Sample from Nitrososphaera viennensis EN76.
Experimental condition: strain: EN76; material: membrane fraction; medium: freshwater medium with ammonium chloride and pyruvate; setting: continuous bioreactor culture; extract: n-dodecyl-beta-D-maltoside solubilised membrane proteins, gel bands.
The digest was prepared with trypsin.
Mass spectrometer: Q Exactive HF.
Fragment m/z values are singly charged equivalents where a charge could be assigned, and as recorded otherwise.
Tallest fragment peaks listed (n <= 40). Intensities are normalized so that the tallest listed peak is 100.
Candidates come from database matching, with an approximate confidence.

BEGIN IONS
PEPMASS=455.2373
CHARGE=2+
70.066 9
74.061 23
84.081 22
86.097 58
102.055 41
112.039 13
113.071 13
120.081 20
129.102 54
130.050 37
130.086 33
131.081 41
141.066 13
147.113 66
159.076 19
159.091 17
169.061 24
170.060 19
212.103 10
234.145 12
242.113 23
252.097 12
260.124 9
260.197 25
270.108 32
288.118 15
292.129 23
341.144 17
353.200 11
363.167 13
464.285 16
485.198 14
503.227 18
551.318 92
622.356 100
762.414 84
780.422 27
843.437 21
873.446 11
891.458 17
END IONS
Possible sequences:
#1 [Acetyl]-SGTASGFIK - very high, 99%
Modified residues: acetylation on the N-terminus; Monoisotopic mass: 908.4603 Da; Precursor error: -0.3 ppm; Explained intensity: 78%; Bonds covered: 6 of 8; Protein match: NADH-quinone oxidoreductase subunit I (nuoI, A0A060HFL4); Location: 2-10; Precursor neutral mass: 908.460 Da; Order not shown by the fragments: G2-T3, G6-F7
Fragment ions: [(622.356, "y6"), (551.318, "y5"), (762.414, "y8-H2O"), (147.113, "y1"), (86.097, "Imm-L/I"), (129.102, "y1-H2O"), (102.055, "a1"), (130.050, "b1"), (130.086, "y1-NH3"), (270.108, "b3-H2O"), (780.422, "y8"), (260.197, "y2"), (169.061, "b2-H2O"), (74.061, "Imm-T"), (292.129, "internal-SGF"), (84.081, "Imm-K-NH3"), (120.081, "Imm-F"), (159.076, "a2"), (341.144, "b4-H2O"), (464.285, "y4"), (288.118, "b3"), (485.198, "b6-H2O"), (363.167, "internal-ASGF"), (353.200, "y7-H2O^2"), (260.124, "a3")]